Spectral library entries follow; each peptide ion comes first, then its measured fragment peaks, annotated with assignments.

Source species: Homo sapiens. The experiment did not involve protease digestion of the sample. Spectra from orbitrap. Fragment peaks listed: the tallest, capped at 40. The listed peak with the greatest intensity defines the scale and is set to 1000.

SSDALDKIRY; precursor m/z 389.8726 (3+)
84.0449=151
84.0814=196 <immonium K-NH3>
86.0972=1000 <immonium L/I>
101.0712=61
102.0555=235
110.0719=103
120.0816=119
128.1074=91
129.0662=157
136.0758=352 <immonium Y>
147.0768=358 <a2>
157.0611=108 <b2-H2O>
157.1339=146
159.0769=152 <internal DA-CO>
175.0718=194 <b2>
182.0816=90 <y1>
184.0731=114
187.0716=135 <internal DA>
192.1499=145
203.0664=205 <internal SD>
257.1970=291
274.1034=200 <internal SDA>
329.1022=71
335.0986=147
338.1833=101 <y2>
369.2597=124
406.1709=105
435.2520=60
451.2687=230 <y3>
531.3253=70
540.7891=94 <y9²⁺>
579.3618=363 <y4>
694.3896=786 <y5>
715.3816=104
733.3998=198
807.4721=387 <y6>
878.5073=267 <y7>
975.5452=69
993.5349=154 <y8>
1167.6067=293 <parent>
Confidence: 99%

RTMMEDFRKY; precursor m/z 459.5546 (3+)
102.0554=302 <immonium E>
104.0533=400 <immonium M>
110.0718=218
120.0117=63
120.0814=470 <immonium F>
129.1025=480
136.0760=1000 <immonium Y>
140.0710=218
165.0550=144
182.0818=240 <y1>
185.0922=154
189.0869=88
195.0769=95
213.0875=60
217.0821=66
221.1287=74
237.1235=64
258.1567=96 <b2>
287.1511=57
301.1991=81
361.2012=104 <a3>
389.1972=585 <b3>
404.0948=79
432.2765=99
450.2819=149
492.2430=167 <a4>
520.2383=420 <b4>
607.2964=115
613.3470=728 <y4>
649.2831=126 <b5>
728.3752=333 <y5>
764.3068=440 <b6>
782.3295=77
836.4247=170
839.4079=78 <y6-H2O>
857.4185=211 <y6>
917.5327=125
929.4023=70
1195.5679=135 <b9>
1376.6440=606 <parent>
Confidence: 99%

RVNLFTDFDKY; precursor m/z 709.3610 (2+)
120.0814=251 <immonium F>
129.1027=1000
136.0760=103 <immonium Y>
147.1131=21
165.0547=31
182.0819=51 <y1>
209.0928=42
217.0813=34 <internal TD>
219.4549=22
226.1187=246
235.1086=20 <internal DF-CO>
244.1297=148 <internal DK>
263.1041=25 <internal DF>
293.1505=36 <y2-NH3>
310.1770=195 <y2>
370.2198=31 <b3>
373.1885=21
391.1990=20 <internal FDK>
425.2032=40 <y3>
455.3083=32 <a4>
479.1813=30 <internal TDFD>
483.3058=101 <b4>
572.2781=45 <y4>
602.3760=38 <a5>
630.3733=133 <b5>
703.4285=21 <a6>
731.4181=81 <b6>
774.4662=25
829.4243=67 <b7-NH3>
846.4491=764 <b7>
993.5146=214 <b8>
1010.5491=20
1036.5603=58
1091.5200=76 <b9-NH3>
1108.5466=859 <b9>
1125.5740=43
1236.6434=26 <b10>
1254.6501=44
1399.7151=29
1417.7134=194 <parent>
Confidence: 99%

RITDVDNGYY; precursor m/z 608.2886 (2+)
84.0807=49
86.0973=60 <immonium L/I>
87.0559=36 <immonium N>
88.0405=13 <immonium D>
91.0548=46
110.0721=27
119.0495=47
120.0813=25
129.1030=70
136.0760=1000 <immonium Y>
165.0550=162
182.0816=271 <y1>
193.0974=50
219.0450=16
230.0787=29 <internal DN>
270.1942=14 <b2>
290.1152=12
345.1449=32 <y2>
369.2618=28
387.1305=15
486.2692=157 <b4>
580.3196=18
585.3348=96 <b5>
700.3615=211 <b6>
717.3929=12
773.3856=11
814.4042=75 <b7>
843.4348=108 <a8>
853.4028=34 <b8-H2O>
871.4282=771 <b8>
989.4673=45
1006.4952=186 <a9>
1017.4616=18 <b9-NH3>
1034.4932=87 <b9>
Confidence: 99%

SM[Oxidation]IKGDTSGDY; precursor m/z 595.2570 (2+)
84.0817=263 <immonium K-NH3>
86.0970=53 <immonium L/I>
88.0403=72 <immonium D>
110.0718=70
129.1026=256
136.0396=78
136.0760=844 <immonium Y>
143.0819=43
145.0609=56 <internal SG>
154.0501=273
165.0550=384
171.0770=55 <b2-CH4SO>
173.0564=56 <internal GD>
182.0819=1000 <y1>
200.0375=77
218.0495=58
235.0750=385 <b2>
242.1872=65 <internal IK>
251.1027=78
260.0869=100 <internal SGD>
262.0718=65
279.0985=50 <y2-H2O>
297.1089=240 <y2>
348.1595=121 <b3>
355.0702=95
357.0692=99
361.1366=32 <internal GDTS>
489.2346=41
546.2545=45
648.3031=105 <b6>
661.2806=184
731.3382=36 <b7-H2O>
749.3508=52 <b7>
774.3645=212
829.3971=34
842.3513=72 <y8>
893.4068=33 <b9>
944.4359=201 <b10-CH4SO>
955.4370=104 <y9>
1008.4352=368 <b10>
Confidence: 99%